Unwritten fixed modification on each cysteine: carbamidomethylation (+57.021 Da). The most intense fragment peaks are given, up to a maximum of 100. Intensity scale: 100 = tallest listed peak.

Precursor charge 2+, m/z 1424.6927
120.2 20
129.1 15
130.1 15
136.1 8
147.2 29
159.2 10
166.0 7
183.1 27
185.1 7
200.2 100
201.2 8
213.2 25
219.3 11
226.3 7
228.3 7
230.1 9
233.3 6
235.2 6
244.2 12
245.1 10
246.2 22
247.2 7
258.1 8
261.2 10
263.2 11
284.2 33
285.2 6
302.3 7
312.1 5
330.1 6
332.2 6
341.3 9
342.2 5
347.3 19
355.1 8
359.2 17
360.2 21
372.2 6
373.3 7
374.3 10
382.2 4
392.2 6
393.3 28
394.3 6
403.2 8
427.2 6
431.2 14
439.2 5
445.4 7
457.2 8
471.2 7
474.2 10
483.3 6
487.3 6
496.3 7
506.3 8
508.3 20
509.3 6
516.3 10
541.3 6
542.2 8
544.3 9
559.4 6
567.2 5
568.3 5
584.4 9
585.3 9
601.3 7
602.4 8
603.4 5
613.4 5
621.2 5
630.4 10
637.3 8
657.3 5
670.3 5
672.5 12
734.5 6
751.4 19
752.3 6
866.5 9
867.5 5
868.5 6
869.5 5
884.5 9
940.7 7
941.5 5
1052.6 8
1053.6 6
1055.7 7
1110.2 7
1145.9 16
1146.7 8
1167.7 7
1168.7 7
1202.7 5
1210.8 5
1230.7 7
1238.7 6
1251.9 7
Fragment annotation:
  147.2 y1 +K
  246.2 y2 +V
  393.3 y3 +F
  508.3 y4 +D
  637.3 y5 +E
  751.4 y6 +N
  866.5 y7 +D
  1145.9 y20^2+
  200.2 b2 +AQ
  347.3 b3 +F
  559.4 b5 +PD
  630.4 b6 +A
  1230.7 b11
  129.1 y1-H2O
  130.1 y1-NH3
  228.3 y2-H2O
  183.1 b2-NH3
  330.1 b3-NH3
  427.2 b4-NH3
  541.3 b5-H2O
  542.2 b5-NH3
  613.4 b6-NH3
  602.4 a6
  1202.7 a11
  1052.6 y8 or y18-H2O^2+
  120.2 imm(F)
  136.1 imm(Y)
  159.2 imm(W)
  394.3 y3 iso1
  509.3 y4 iso1
  752.3 y6 iso1
  867.5 y7 iso1
Proposed sequence: AQFPDAPYIARPGNINAWDNEDFVK
How sure: confident, 99%
Molecular formula: C130H186N34O39 | Calculated mass: 2847.3616 Da | Precursor mass error: +3.2 ppm | Matched intensity: 45% | Bond coverage: 12 of 24 | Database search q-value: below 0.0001 | Taxon: Escherichia coli | Neutral mass: 2847.371 Da

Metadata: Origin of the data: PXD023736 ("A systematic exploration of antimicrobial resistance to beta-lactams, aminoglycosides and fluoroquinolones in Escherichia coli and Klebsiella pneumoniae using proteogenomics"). The sample material stems from Escherichia coli. Recorded for this sample: material: cell pellet; medium: Mueller-Hinton II broth; time: overnight culture. Digestion: trypsin. Mass spectrometer Orbitrap Fusion Lumos, fragmentation HCD. Low-resolution MS/MS; allow 0.5 m/z on fragment masses.